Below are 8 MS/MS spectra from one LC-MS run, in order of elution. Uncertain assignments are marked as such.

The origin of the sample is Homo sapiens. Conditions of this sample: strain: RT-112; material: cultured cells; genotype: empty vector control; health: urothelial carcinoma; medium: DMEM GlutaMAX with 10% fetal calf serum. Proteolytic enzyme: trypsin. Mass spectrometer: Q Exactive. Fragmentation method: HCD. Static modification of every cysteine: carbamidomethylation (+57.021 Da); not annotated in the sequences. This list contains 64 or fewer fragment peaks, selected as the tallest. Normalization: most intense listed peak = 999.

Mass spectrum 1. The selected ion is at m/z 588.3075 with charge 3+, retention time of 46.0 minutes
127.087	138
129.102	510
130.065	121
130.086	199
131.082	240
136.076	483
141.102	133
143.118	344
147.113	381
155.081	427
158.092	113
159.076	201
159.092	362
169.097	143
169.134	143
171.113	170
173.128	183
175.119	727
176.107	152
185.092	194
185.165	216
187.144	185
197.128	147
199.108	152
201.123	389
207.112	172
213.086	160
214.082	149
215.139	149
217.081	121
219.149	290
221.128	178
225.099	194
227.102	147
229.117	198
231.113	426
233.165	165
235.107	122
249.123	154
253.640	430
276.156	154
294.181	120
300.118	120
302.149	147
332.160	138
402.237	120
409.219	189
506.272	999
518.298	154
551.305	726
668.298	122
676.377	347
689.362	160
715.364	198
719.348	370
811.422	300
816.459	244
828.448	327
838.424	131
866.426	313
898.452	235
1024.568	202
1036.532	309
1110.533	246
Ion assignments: y(1) +R 175.119; b(10)²⁺ 551.305; y(1)-NH3 158.092
Suggested sequence: KEKEM[Oxidation]VGALVSDGLDR
How sure: 0.35

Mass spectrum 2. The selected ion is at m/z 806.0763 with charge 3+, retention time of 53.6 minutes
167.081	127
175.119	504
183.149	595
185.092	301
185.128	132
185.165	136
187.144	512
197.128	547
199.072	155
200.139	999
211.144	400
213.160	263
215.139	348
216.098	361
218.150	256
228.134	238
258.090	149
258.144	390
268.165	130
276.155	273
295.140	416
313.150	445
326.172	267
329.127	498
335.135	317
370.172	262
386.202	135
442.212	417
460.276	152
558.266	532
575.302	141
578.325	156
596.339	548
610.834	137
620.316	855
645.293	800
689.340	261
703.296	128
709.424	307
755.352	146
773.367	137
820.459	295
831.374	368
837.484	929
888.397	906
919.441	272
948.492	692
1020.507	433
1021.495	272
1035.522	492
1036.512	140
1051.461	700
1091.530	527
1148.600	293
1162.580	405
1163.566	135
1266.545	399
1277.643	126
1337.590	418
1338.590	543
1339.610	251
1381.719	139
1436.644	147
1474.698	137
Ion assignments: nothing assigned
Suggested sequence: no confident match
A peptide near this m/z would explain some peaks: NGYELSPTAAANFTR/2 at m/z 806.39, with y(1) 175.119; b(3) 335.135; y(9) 948.492; y(10) 1035.522; y(11) 1148.600; y(12) 1277.643

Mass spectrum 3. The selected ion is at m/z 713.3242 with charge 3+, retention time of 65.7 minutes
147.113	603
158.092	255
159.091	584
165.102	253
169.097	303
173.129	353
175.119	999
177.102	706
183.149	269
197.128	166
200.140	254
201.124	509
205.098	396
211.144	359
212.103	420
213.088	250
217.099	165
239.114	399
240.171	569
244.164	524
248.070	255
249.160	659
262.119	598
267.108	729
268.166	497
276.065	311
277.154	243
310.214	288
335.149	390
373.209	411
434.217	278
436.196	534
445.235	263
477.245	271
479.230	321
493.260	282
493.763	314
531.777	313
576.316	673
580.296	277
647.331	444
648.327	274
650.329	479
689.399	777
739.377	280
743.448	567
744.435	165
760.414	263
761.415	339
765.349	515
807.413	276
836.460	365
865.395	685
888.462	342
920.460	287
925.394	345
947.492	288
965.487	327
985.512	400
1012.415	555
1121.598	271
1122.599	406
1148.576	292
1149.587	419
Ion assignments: nothing assigned
Suggested sequence: unassigned

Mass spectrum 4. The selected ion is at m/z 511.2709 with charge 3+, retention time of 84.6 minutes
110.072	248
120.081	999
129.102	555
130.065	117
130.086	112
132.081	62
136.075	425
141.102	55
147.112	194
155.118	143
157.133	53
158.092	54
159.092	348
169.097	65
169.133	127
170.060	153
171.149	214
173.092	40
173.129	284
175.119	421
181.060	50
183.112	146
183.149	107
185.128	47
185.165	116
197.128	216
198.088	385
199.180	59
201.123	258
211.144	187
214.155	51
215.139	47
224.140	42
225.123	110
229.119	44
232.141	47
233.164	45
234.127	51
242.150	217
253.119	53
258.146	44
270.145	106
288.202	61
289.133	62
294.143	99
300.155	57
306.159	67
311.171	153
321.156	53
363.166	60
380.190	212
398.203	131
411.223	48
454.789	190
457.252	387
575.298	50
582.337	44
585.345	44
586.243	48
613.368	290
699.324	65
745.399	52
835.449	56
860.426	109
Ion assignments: nothing assigned
Suggested sequence: no reliable match

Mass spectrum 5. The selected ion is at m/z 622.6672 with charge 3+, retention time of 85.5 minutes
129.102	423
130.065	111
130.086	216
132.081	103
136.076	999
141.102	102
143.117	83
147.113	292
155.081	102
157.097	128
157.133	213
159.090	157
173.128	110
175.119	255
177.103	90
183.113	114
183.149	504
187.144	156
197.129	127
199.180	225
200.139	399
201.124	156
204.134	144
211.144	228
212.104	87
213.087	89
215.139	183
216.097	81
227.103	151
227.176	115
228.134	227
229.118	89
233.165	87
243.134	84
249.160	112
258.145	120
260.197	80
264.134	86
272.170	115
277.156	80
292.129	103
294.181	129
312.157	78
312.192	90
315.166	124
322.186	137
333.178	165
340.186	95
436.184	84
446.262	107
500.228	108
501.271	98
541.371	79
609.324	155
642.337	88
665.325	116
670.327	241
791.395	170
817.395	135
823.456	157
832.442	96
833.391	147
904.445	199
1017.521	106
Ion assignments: nothing assigned
Suggested sequence: unassigned

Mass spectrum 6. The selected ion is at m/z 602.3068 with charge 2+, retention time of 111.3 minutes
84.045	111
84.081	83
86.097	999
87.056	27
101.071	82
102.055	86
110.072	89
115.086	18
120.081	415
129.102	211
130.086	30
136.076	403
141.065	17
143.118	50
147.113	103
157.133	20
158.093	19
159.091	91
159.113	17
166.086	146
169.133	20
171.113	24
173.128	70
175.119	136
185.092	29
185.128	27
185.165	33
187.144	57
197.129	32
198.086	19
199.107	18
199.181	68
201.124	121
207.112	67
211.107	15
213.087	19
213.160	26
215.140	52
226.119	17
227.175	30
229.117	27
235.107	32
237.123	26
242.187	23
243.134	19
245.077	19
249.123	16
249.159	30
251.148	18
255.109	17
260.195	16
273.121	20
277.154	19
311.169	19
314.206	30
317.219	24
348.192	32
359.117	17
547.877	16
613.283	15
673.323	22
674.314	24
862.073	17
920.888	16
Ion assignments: nothing assigned
Suggested sequence: no reliable match

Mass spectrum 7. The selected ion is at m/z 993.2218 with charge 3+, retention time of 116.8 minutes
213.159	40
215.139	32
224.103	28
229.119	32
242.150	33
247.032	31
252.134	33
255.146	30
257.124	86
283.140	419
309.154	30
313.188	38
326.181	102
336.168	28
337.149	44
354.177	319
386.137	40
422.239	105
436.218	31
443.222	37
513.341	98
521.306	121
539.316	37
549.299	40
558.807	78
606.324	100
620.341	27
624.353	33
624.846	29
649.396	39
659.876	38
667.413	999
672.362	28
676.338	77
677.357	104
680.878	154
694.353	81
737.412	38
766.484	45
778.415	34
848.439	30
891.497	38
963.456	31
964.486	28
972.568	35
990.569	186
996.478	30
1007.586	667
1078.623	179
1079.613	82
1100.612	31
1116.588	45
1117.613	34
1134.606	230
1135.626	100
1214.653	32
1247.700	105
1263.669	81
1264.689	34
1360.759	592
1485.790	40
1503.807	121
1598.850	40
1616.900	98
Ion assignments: nothing assigned
Suggested sequence: unassigned

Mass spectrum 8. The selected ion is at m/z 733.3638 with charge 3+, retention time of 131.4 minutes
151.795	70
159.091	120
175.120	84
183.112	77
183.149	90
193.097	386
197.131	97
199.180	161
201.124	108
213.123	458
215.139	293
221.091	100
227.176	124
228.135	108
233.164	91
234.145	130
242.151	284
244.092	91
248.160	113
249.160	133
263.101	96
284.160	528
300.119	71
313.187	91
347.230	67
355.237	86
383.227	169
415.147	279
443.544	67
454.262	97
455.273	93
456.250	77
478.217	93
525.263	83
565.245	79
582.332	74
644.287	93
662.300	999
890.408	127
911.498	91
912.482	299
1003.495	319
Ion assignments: y(2) +TK 248.160; y(4) +DD 478.217; y(5) +S 565.245; y(6) +P 662.300; y(8) +LD 890.408; y(9) +L 1003.495; b(2) +GY 221.091; y(6)-H2O 644.287; a(2) 193.097; DPS internal 300.119; DPSD internal 415.147
Suggested sequence: GYFDQMLNLILLDPSDDTK
How sure: 0.90
Order not shown by the fragments: G1-Y2, F3-I10, L12-D13, T18-K19